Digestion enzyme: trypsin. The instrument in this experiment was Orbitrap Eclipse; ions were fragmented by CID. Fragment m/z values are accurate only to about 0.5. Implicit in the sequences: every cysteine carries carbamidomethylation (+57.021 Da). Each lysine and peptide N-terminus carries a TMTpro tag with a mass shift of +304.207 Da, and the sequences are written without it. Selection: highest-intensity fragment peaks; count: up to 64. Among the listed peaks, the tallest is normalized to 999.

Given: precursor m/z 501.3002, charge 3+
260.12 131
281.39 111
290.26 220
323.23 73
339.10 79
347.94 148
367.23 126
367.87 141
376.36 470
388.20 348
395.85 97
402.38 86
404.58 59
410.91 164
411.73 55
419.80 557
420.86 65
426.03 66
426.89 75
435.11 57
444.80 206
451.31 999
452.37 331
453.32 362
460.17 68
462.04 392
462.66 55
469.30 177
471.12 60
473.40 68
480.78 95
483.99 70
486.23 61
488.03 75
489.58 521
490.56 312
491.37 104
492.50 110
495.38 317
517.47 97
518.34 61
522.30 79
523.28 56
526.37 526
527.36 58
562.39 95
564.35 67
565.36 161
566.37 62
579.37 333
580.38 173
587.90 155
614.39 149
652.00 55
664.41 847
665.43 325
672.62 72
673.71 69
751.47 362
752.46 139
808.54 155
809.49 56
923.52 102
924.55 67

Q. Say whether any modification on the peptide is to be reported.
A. The answer is no.

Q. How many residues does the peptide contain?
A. It contains 8 residues.

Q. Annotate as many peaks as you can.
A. 451.31 = y1 +K, 579.37 = y2 +Q, 290.26 = y2 2+, 347.94 = y3 2+ +D, 419.80 = y5 2+ +SG, 469.30 = y6 2+ +V, 565.36 = b2 +FL, 664.41 = b3 +V, 808.54 = b5 +SG, 923.52 = b6 +D, 462.04 = b6 2+, 562.39 = y2-NH3, 410.91 = y5-H2O 2+, 395.85 = b5-H2O 2+, 453.32 = b6-H2O 2+, 367.23 = b4-H2O 2+ or y4-H2O 2+, 376.36 = y4 2+ or b4 2+, 517.47 = b7-H2O 2+ or y7-NH3 2+, 751.47 = y4 or b4, 495.38 = precursor-H2O 3+, 566.37 = b2 13C, 665.43 = b3 13C, 809.49 = b5 13C, 924.55 = b6 13C

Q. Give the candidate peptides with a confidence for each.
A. FLVSGDQK - confident